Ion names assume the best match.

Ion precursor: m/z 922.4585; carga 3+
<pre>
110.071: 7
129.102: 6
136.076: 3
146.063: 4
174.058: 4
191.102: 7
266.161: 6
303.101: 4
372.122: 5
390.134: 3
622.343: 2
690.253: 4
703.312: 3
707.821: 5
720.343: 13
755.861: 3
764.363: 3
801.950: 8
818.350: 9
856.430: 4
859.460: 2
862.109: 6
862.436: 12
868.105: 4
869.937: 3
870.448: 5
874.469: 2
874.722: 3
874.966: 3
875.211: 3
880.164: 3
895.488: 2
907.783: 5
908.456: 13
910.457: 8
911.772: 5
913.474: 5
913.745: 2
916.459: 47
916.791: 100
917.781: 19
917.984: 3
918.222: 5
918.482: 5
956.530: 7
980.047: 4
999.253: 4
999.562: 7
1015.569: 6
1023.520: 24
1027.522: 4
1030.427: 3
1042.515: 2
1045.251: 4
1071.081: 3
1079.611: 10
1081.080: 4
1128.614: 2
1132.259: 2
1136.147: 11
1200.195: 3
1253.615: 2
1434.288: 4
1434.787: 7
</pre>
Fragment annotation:
mz,ion
1027.522,y(8)
1253.615,y(10)
1023.520,y(17)²⁺
720.343,b(5)
869.937,b(14)²⁺
703.312,b(5)-NH3
916.459,precursor-H2O³⁺
916.791,precursor-NH3³⁺
136.076,immonium Y
ID: [+42.0106]-SRRYDSRTTIFSPEGRLYQVEY (tentative, 60%)

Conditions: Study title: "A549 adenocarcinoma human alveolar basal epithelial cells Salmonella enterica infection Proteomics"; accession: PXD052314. The study covers Escherichia coli and Homo sapiens. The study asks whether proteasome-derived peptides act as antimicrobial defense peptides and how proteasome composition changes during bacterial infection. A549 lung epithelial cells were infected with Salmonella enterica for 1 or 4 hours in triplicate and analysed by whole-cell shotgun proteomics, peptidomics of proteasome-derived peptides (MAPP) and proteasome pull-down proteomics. The sample: strain: A549; material: cells. Undigested sample; no protease applied. Mass spectrometer: Orbitrap Exploris 480. Fragmentation method: HCD.